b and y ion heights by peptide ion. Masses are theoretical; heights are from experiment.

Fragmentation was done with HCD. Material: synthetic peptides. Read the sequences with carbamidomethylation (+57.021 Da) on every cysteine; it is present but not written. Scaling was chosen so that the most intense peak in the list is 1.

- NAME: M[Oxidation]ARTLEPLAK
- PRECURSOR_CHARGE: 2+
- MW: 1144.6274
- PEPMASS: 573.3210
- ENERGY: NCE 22
999.529 = 0.846 [b9]
928.492 = 0.610 [b8]
718.355 = 1.000 [b6]
500.268 = 0.340 [b9^2]
464.750 = 0.212 [b8^2]
428.287 = 0.942 [y4]
408.208 = 0.416 [b7^2]
218.150 = 0.505 [y2]
147.113 = 0.448 [y1]
//

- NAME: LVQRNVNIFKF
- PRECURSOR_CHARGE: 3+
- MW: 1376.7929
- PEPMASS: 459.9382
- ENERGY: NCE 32
937.558 = 0.031 [b8]
824.474 = 0.242 [b7]
710.431 = 0.065 [b6]
668.377 = 0.066 [y5]
632.862 = 0.111 [y10^2]
611.362 = 0.241 [b5]
583.327 = 0.194 [y9^2]
554.334 = 0.048 [y4]
519.298 = 0.036 [y8^2]
497.319 = 0.049 [b4]
441.250 = 0.147 [y3]
441.248 = 0.147 [y7^2]
412.741 = 0.023 [b7^2]
384.226 = 0.051 [y6^2]
355.719 = 0.015 [b6^2]
294.181 = 0.448 [y2]
249.163 = 0.016 [b4^2]
213.160 = 0.144 [b2]
166.086 = 1.000 [y1]
//

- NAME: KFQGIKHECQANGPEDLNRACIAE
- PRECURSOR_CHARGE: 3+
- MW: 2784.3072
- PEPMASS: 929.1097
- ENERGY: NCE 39
1344.621 = 0.448 [y12]
1287.600 = 0.234 [y11]
1061.504 = 0.329 [y9]
946.477 = 1.000 [y8]
833.393 = 0.424 [y7]
719.350 = 0.258 [y6]
702.430 = 0.163 [b6]
664.332 = 0.117 [b11^2]
574.335 = 0.251 [b5]
564.785 = 0.135 [b9^2]
461.251 = 0.119 [b4]
404.229 = 0.160 [b3]
276.171 = 0.186 [b2]
219.098 = 0.420 [y2]
148.060 = 0.516 [y1]
//

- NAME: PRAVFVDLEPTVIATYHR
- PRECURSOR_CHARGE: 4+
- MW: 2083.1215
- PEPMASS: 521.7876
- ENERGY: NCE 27
1057.579 = 0.086 [y9]
1027.557 = 0.061 [b9]
960.526 = 0.037 [y8]
898.515 = 0.140 [b8]
785.430 = 0.379 [b7]
760.410 = 0.200 [y6]
707.870 = 0.176 [y12^2]
670.404 = 0.084 [b6]
650.356 = 0.068 [y11^2]
647.326 = 0.282 [y5]
593.814 = 0.087 [y10^2]
576.289 = 0.096 [y4]
571.335 = 0.445 [b5]
529.293 = 1.000 [y9^2]
514.282 = 0.072 [b9^2]
480.767 = 0.064 [y8^2]
475.241 = 0.039 [y3]
449.761 = 0.090 [b8^2]
430.243 = 0.113 [y7^2]
424.267 = 0.131 [b4]
393.219 = 0.254 [b7^2]
380.709 = 0.050 [y6^2]
353.198 = 0.195 [y9^3]
312.178 = 0.040 [y2]
286.171 = 0.027 [b5^2]
175.119 = 0.043 [y1]
//

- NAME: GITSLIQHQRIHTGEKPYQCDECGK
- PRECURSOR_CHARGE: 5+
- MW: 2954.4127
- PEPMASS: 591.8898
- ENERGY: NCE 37
1156.440 = 0.960 [y9]
1122.008 = 0.094 [y18^2]
1059.387 = 0.272 [y8]
1053.478 = 0.073 [y17^2]
896.324 = 0.366 [y7]
866.416 = 0.146 [y21^3]
854.856 = 0.087 [y14^2]
828.722 = 0.328 [y20^3]
791.027 = 0.318 [y19^3]
786.327 = 0.302 [y13^2]
783.402 = 0.106 [b20^3]
768.265 = 0.882 [y6]
748.341 = 0.368 [y18^3]
702.655 = 0.205 [y17^3]
659.968 = 0.083 [y16^3]
642.771 = 0.141 [y10^2]
608.234 = 0.362 [y5]
578.724 = 0.627 [y9^2]
493.208 = 0.550 [y4]
364.165 = 1.000 [y3]
272.160 = 0.081 [b3]
204.134 = 0.860 [y2]
171.113 = 0.972 [b2]
147.113 = 0.477 [y1]
//

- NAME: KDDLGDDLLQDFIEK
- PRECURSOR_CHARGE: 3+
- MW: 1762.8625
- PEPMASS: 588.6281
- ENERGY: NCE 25
1375.638 = 0.018 [b12]
1228.569 = 0.015 [b11]
1113.542 = 0.008 [b10]
1005.562 = 0.013 [y8]
985.484 = 0.139 [b9]
892.477 = 0.313 [y7]
872.400 = 1.000 [b8]
809.386 = 0.009 [b14^2]
779.393 = 0.944 [y6]
759.316 = 0.613 [b7]
744.864 = 0.007 [b13^2]
688.322 = 0.019 [b12^2]
651.335 = 0.348 [y5]
644.289 = 0.054 [b6]
614.788 = 0.028 [b11^2]
560.798 = 0.002 [y9^2]
557.275 = 0.019 [b10^2]
536.308 = 0.076 [y4]
529.262 = 0.021 [b5]
503.284 = 0.019 [y8^2]
493.245 = 0.047 [b9^2]
472.240 = 0.039 [b4]
446.742 = 0.212 [y7^2]
436.703 = 0.066 [b8^2]
390.200 = 0.121 [y6^2]
389.239 = 0.050 [y3]
380.161 = 0.050 [b7^2]
359.156 = 0.013 [b3]
322.648 = 0.008 [b6^2]
276.155 = 0.075 [y2]
244.129 = 0.010 [b2]
147.113 = 0.054 [y1]
//

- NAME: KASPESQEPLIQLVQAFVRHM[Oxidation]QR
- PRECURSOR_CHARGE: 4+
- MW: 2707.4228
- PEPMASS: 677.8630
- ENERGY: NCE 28
1180.621 = 0.064 [b11]
1067.537 = 0.276 [b10]
991.044 = 0.032 [y16^2]
926.522 = 0.426 [y15^2]
877.996 = 0.109 [y14^2]
860.467 = 0.028 [b16^2]
857.400 = 0.378 [b8]
821.454 = 0.491 [y13^2]
808.094 = 0.024 [y20^3]
764.912 = 1.000 [y12^2]
728.357 = 0.153 [b7]
711.385 = 0.053 [b13^2]
700.883 = 0.553 [y11^2]
654.843 = 0.085 [b12^2]
644.341 = 0.492 [y10^2]
618.017 = 0.378 [y15^3]
600.299 = 0.046 [b6]
594.806 = 0.214 [y9^2]
590.814 = 0.069 [b11^2]
587.272 = 0.015 [y4]
547.972 = 0.097 [y13^3]
534.272 = 0.112 [b10^2]
530.777 = 0.062 [y8^2]
513.267 = 0.092 [b5]
510.277 = 0.037 [y12^3]
495.259 = 0.036 [y7^2]
477.730 = 0.185 [b9^2]
429.204 = 0.116 [b8^2]
364.682 = 0.012 [b7^2]
287.171 = 0.067 [b3]
200.139 = 0.032 [b2]
175.119 = 0.058 [y1]
//

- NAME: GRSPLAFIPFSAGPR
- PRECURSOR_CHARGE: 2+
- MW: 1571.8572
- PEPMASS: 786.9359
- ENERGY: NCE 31
1359.742 = 0.258 [y13]
1301.700 = 0.135 [b13]
1272.710 = 0.352 [y12]
1244.679 = 0.113 [b12]
1175.657 = 0.043 [y11]
1086.609 = 0.055 [b10]
1062.573 = 0.249 [y10]
991.536 = 0.298 [y9]
844.468 = 0.192 [y8]
842.488 = 0.426 [b8]
731.383 = 0.612 [y7]
729.404 = 0.107 [b7]
582.336 = 0.038 [b6]
329.193 = 0.032 [y3]
301.162 = 0.356 [b3]
272.172 = 1.000 [y2]
214.130 = 0.357 [b2]
175.119 = 0.268 [y1]
//

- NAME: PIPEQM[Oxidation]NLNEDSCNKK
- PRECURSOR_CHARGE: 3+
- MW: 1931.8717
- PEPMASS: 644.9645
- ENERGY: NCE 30
1368.588 = 0.021 [y11]
1221.553 = 0.027 [y10]
1107.510 = 0.029 [y9]
994.426 = 0.121 [y8]
880.383 = 0.062 [y7]
861.875 = 1.000 [y14^2]
826.376 = 0.042 [b7]
813.348 = 0.075 [y13^2]
751.340 = 0.078 [y6]
748.827 = 0.085 [y12^2]
684.798 = 0.020 [y11^2]
636.313 = 0.148 [y5]
554.259 = 0.020 [y9^2]
497.717 = 0.013 [y8^2]
389.251 = 0.017 [y3]
318.660 = 0.032 [y5^2]
275.208 = 0.023 [y2]
211.144 = 0.218 [b2]
147.113 = 0.047 [y1]
//

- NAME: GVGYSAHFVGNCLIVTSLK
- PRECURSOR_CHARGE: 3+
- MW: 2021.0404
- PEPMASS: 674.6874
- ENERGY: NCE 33
1362.626 = 0.020 [b13]
1350.745 = 0.236 [y12]
1249.542 = 0.071 [b12]
1203.677 = 0.229 [y11]
1104.608 = 0.402 [y10]
1089.511 = 0.114 [b11]
1047.587 = 0.063 [y9]
975.468 = 0.072 [b10]
933.483 = 0.574 [y17^2]
918.447 = 0.170 [b9]
904.972 = 0.125 [y16^2]
823.440 = 0.127 [y15^2]
819.378 = 0.185 [b8]
779.924 = 0.034 [y14^2]
773.513 = 0.369 [y7]
744.406 = 0.230 [y13^2]
672.310 = 0.073 [b7]
660.429 = 1.000 [y6]
625.275 = 0.082 [b12^2]
547.345 = 0.898 [y5]
545.259 = 0.042 [b11^2]
467.276 = 0.034 [y8^2]
448.277 = 0.691 [y4]
377.182 = 0.019 [b4]
347.229 = 0.322 [y3]
330.718 = 0.014 [y6^2]
260.197 = 0.235 [y2]
214.119 = 0.195 [b3]
157.097 = 0.576 [b2]
147.113 = 0.245 [y1]
//

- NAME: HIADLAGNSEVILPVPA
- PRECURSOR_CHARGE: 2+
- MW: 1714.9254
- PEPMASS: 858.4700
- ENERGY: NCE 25
1529.832 = 0.193 [b15]
1430.764 = 0.007 [b14]
1333.711 = 0.354 [b13]
1220.627 = 0.182 [b12]
1107.543 = 0.116 [b11]
1008.474 = 0.045 [b10]
879.432 = 0.008 [b9]
813.946 = 0.007 [b16^2]
792.400 = 0.016 [b8]
765.420 = 0.013 [b15^2]
715.886 = 0.064 [b14^2]
678.357 = 0.006 [b7]
667.359 = 0.100 [b13^2]
621.336 = 0.018 [b6]
610.817 = 0.184 [b12^2]
609.397 = 0.005 [y6]
554.275 = 0.157 [b11^2]
550.298 = 0.011 [b5]
504.741 = 0.030 [b10^2]
496.313 = 0.078 [y5]
440.220 = 0.005 [b9^2]
437.214 = 0.005 [b4]
383.229 = 0.217 [y4]
322.187 = 0.004 [b3]
286.176 = 0.014 [y3]
251.150 = 0.007 [b2]
187.108 = 1.000 [y2]
//

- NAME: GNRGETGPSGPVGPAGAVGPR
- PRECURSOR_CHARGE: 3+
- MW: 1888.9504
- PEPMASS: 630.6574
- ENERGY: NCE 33
1166.555 = 0.120 [b13]
1121.606 = 0.052 [y13]
1109.533 = 0.109 [b12]
1034.574 = 0.048 [y12]
977.553 = 0.123 [y11]
913.412 = 0.517 [b10]
880.500 = 0.177 [y10]
856.391 = 0.141 [b9]
781.432 = 1.000 [y9]
769.359 = 0.019 [b8]
724.410 = 0.922 [y8]
696.337 = 0.013 [b16^2]
672.306 = 0.175 [b7]
638.344 = 0.016 [y15^2]
632.307 = 0.010 [b14^2]
627.357 = 0.211 [y7]
615.284 = 0.058 [b6]
609.833 = 0.019 [y14^2]
583.781 = 0.057 [b13^2]
556.320 = 0.326 [y6]
555.270 = 0.040 [b12^2]
517.791 = 0.038 [y12^2]
514.237 = 0.081 [b5]
505.736 = 0.135 [b11^2]
499.299 = 0.066 [y5]
489.280 = 0.154 [y11^2]
457.210 = 0.125 [b10^2]
428.699 = 0.020 [b9^2]
428.262 = 0.091 [y4]
391.219 = 0.120 [y9^2]
385.183 = 0.036 [b8^2]
362.709 = 0.284 [y8^2]
336.657 = 0.018 [b7^2]
329.193 = 0.108 [y3]
328.173 = 0.016 [b3]
272.172 = 0.028 [y2]
175.119 = 0.030 [y1]
//

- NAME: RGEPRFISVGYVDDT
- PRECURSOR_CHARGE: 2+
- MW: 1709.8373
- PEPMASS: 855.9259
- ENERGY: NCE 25
1554.743 = 0.010 [y14]
1368.679 = 0.130 [y12]
796.397 = 1.000 [b14^2]
738.883 = 0.684 [b13^2]
681.370 = 0.043 [b12^2]
631.836 = 0.033 [b11^2]
596.326 = 0.020 [b5]
521.793 = 0.019 [b9^2]
449.188 = 0.009 [y4]
343.172 = 0.246 [b3]
//